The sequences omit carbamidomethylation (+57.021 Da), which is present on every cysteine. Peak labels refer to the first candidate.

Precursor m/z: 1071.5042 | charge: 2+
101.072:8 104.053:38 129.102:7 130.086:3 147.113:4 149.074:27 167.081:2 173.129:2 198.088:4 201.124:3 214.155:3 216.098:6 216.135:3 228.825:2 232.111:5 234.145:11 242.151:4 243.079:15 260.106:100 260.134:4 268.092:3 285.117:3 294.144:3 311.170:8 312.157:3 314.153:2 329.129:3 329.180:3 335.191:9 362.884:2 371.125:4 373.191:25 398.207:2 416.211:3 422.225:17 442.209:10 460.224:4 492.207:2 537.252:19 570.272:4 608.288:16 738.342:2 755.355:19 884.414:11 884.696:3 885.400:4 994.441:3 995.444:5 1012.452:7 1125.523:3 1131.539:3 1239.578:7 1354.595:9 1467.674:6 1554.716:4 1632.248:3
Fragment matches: 101.072: immonium Q, 104.053: immonium M, 129.102: y1-H2O, 130.086: y1-NH3, 147.113: y1, 173.129: internal LS-CO, 198.088: internal SQ-H2O, 201.124: internal LS, 214.155: internal QL-CO, 216.098: internal SQ, 216.135: y2-H2O, 232.111: a2, 234.145: y2, 242.151: internal QL, 243.079: b2-NH3, 260.106: b2, 311.170: internal QLS-H2O, 329.180: internal QLS, 335.191: y3, 373.191: b3, 416.211: internal LSQS, 422.225: y4, 442.209: b4-H2O, 460.224: b4, 537.252: y5, 570.272: b5-H2O, 608.288: y6, 738.342: y7-NH3, 755.355: y7, 884.414: y8, 885.400: y16++, 994.441: y9-H2O, 995.444: y9-NH3, 1012.452: y9, 1125.523: y10, 1239.578: y11, 1354.595: y12, 1467.674: y13, 1554.716: y14
Proposed peptide: MQLSQSLDNLQQ(+0.98)FADSTSK
Reliability: fairly confident, 95%
Alternative assignments: none found
Bonds covered: 17 of 18; Measured neutral mass: 2140.994 Da

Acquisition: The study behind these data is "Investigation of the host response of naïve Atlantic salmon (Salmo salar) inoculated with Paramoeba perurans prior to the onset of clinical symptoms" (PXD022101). organism=Salmo salar. Enzymatic digestion was performed using trypsin. Fragmentation by HCD; spectra measured on Q Exactive.